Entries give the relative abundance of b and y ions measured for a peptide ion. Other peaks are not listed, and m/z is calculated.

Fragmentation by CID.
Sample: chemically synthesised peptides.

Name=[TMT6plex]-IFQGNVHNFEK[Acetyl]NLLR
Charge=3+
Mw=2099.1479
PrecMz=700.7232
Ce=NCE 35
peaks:
- [288.203, 6] y_2
- [343.254, 14] b_1
- [401.287, 5] y_3
- [481.277, 1] y_7^2
- [490.323, 21] b_2
- [513.290, 18] b_7^2
- [515.330, 15] y_4
- [538.298, 2] y_8^2
- [570.312, 75] b_8^2
- [606.828, 60] y_9^2
- [618.381, 16] b_3
- [643.846, 6] b_9^2
- [656.362, 8] y_10^2
- [675.403, 11] b_4
- [685.436, 22] y_5
- [708.367, 26] b_10^2
- [713.383, 2] y_11^2
- [741.894, 4] y_12^2
- [789.446, 69] b_5
- [793.420, 18] b_11^2
- [814.478, 36] y_6
- [888.514, 100] b_6
- [961.547, 53] y_7
- [963.525, 44] b_14^2
- [1025.573, 6] b_7
- [1075.589, 73] y_8
- [1139.616, 1] b_8
- [1212.648, 14] y_9

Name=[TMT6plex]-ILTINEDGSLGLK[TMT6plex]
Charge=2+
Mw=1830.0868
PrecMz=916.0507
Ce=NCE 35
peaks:
- [343.254, 23] b_1
- [376.276, 20] y_1
- [456.338, 24] b_2
- [489.360, 6] y_2
- [546.381, 27] y_3
- [557.386, 27] b_3
- [659.465, 12] y_4
- [670.470, 19] b_4
- [746.497, 6] y_5
- [784.513, 17] b_5
- [803.519, 100] y_6
- [918.546, 3] y_7
- [1028.583, 72] b_7
- [1047.588, 12] y_8
- [1085.604, 4] b_8
- [1161.631, 42] y_9
- [1172.636, 11] b_9
- [1274.715, 21] y_10
- [1285.720, 9] b_10
- [1342.742, 9] b_11
- [1375.763, 29] y_11
- [1455.826, 14] b_12
- [1488.847, 29] y_12

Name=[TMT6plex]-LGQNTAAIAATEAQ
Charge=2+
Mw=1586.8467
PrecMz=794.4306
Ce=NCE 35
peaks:
- [347.156, 3] y_3
- [448.204, 16] y_4
- [519.241, 16] y_5
- [590.278, 44] y_6
- [703.362, 16] y_7
- [743.425, 3] b_5
- [774.399, 12] y_8
- [814.462, 22] b_6
- [885.499, 34] b_7
- [998.583, 100] b_8
- [1069.620, 50] b_9
- [1140.657, 47] b_10
- [1241.705, 16] b_11
- [1370.748, 25] b_12
- [1441.785, 9] b_13

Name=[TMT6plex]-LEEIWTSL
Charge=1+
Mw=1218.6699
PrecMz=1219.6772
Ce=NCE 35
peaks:
- [343.254, 1] b_1
- [472.297, 20] b_2
- [601.339, 76] b_3
- [714.424, 100] b_4
- [900.503, 86] b_5
- [1001.551, 75] b_6
- [1088.583, 36] b_7

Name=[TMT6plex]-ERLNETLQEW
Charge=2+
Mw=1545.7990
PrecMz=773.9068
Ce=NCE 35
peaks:
- [359.213, 5] b_1
- [436.245, 2] b_5^2
- [462.198, 3] y_3
- [486.769, 4] b_6^2
- [515.314, 2] b_2
- [543.311, 7] b_7^2
- [607.341, 34] b_8^2
- [628.398, 1] b_3
- [671.862, 100] b_9^2
- [742.441, 9] b_4
- [871.484, 4] b_5
- [972.531, 3] b_6
- [1085.615, 8] b_7
- [1188.601, 2] y_9
- [1213.674, 8] b_8
- [1342.716, 2] b_9

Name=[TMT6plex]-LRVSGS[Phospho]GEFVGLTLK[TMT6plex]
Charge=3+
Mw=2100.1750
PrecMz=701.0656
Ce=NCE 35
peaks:
- [250.181, 2] b_2^2
- [299.716, 6] b_3^2
- [343.254, 8] b_1
- [371.742, 6] b_5^2
- [376.276, 51] y_1
- [380.760, 2] y_5^2
- [430.294, 6] y_6^2
- [455.241, 4] b_6^2
- [483.752, 2] b_7^2
- [489.360, 53] y_2
- [499.355, 36] b_2
- [503.829, 2] y_7^2
- [548.273, 16] b_8^2
- [568.350, 2] y_8^2
- [590.407, 78] y_3
- [596.861, 2] y_9^2
- [598.424, 7] b_3
- [621.808, 20] b_9^2
- [671.342, 94] b_10^2
- [680.360, 18] y_10^2
- [685.456, 15] b_4
- [703.492, 10] y_4
- [708.870, 7] y_11^2
- [742.477, 24] b_5
- [752.387, 2] y_12^2
- [756.395, 54] b_12^2
- [760.513, 100] y_5
- [806.919, 9] b_13^2
- [859.581, 23] y_6
- [863.461, 16] b_14^2
- [879.971, 8] y_14^2
- [909.476, 3] b_6
- [1006.650, 15] y_7
- [1095.540, 3] b_8
- [1135.692, 1] y_8
- [1192.714, 10] y_9
- [1242.608, 4] b_9
- [1341.677, 1] b_10

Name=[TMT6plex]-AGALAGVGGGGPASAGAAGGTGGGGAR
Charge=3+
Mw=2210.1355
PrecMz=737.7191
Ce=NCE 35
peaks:
- [303.178, 6] y_3
- [358.229, 6] b_2
- [360.199, 12] y_4
- [417.220, 18] y_5
- [429.266, 3] b_3
- [474.242, 29] y_6
- [523.752, 12] y_14^2
- [542.350, 15] b_4
- [559.271, 6] y_15^2
- [575.290, 21] y_7
- [607.797, 15] y_16^2
- [613.387, 24] b_5
- [632.311, 41] y_8
- [636.308, 24] y_17^2
- [664.819, 12] y_18^2
- [670.409, 18] b_6
- [689.333, 100] y_9
- [693.329, 24] y_19^2
- [721.840, 32] y_20^2
- [760.370, 35] y_10
- [769.477, 53] b_7
- [771.374, 6] y_21^2
- [799.885, 3] y_22^2
- [826.498, 15] b_8
- [831.407, 12] y_11
- [835.404, 6] y_23^2
- [883.520, 15] b_9
- [888.428, 53] y_12
- [891.946, 3] y_24^2
- [927.464, 9] y_25^2
- [940.541, 15] b_10
- [955.975, 3] y_26^2
- [959.465, 12] y_13
- [997.563, 38] b_11
- [1046.497, 6] y_14
- [1165.653, 18] b_13
- [1214.587, 3] y_16
- [1252.685, 3] b_14
- [1323.722, 3] b_15

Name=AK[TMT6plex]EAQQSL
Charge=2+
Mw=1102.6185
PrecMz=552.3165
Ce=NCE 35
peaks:
- [219.134, 7] y_2
- [315.195, 2] b_4^2
- [347.193, 20] y_3
- [379.224, 14] b_5^2
- [429.302, 24] b_2
- [443.253, 88] b_6^2
- [475.251, 22] y_4
- [486.769, 100] b_7^2
- [516.798, 6] y_7^2
- [546.288, 4] y_5
- [558.345, 11] b_3
- [629.382, 26] b_4
- [675.331, 9] y_6
- [757.441, 56] b_5
- [885.499, 21] b_6
- [972.531, 4] b_7

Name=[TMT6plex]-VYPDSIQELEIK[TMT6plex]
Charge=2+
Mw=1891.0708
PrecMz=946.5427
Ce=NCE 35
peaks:
- [329.239, 35] b_1
- [376.276, 29] y_1
- [489.360, 33] y_2
- [492.302, 55] b_2
- [589.355, 2] b_3
- [618.402, 18] y_3
- [652.369, 5] y_9^2
- [700.895, 3] y_10^2
- [704.382, 94] b_4
- [731.486, 31] y_4
- [782.427, 15] y_11^2
- [791.414, 16] b_5
- [860.529, 16] y_5
- [904.498, 17] b_6
- [988.588, 23] y_6
- [1032.556, 13] b_7
- [1101.672, 11] y_7
- [1161.599, 23] b_8
- [1188.704, 95] y_8
- [1274.683, 14] b_9
- [1303.731, 7] y_9
- [1400.783, 100] y_10
- [1403.726, 36] b_10
- [1516.810, 20] b_11
- [1563.847, 47] y_11

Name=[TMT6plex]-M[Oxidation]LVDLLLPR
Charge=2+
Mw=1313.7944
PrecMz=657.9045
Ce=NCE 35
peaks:
- [272.172, 4] y_2
- [611.424, 100] y_5
- [704.385, 44] b_4
- [726.451, 4] y_6
- [825.519, 4] y_7
- [930.553, 8] b_6
- [938.603, 12] y_8
- [1043.637, 8] b_7